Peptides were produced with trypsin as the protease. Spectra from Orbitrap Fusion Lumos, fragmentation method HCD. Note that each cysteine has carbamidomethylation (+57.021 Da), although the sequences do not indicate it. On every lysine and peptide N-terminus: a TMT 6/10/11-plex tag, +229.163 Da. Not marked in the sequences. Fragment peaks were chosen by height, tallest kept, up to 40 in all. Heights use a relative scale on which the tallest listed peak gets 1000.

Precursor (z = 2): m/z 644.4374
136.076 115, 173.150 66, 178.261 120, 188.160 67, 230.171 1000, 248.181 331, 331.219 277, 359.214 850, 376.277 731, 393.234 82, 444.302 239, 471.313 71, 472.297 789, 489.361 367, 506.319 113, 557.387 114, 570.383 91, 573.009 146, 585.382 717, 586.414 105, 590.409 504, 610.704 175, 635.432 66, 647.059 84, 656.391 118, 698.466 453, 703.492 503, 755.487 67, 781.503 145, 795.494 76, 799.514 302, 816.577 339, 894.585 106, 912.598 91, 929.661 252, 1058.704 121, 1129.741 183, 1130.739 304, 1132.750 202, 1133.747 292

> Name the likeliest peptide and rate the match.
EIILTLK (0.95)

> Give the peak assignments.
mz,ion
230.171,intact tag
331.219,a1
359.214,b1
376.277,y1
444.302,a2
472.297,b2
489.361,y2
557.387,a3
585.382,b3
590.409,y3
635.432,precursor-H2O(2+)
698.466,b4
703.492,y4
781.503,b5-H2O
799.514,b5
816.577,y5
894.585,b6-H2O
912.598,b6
929.661,y6

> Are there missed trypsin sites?
None were missed.

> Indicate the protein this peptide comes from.
Enoyl-CoA delta isomerase 2 (H671_3g10498, A0A061I6T9), residues 220 to 226 (shared; other genes: 4).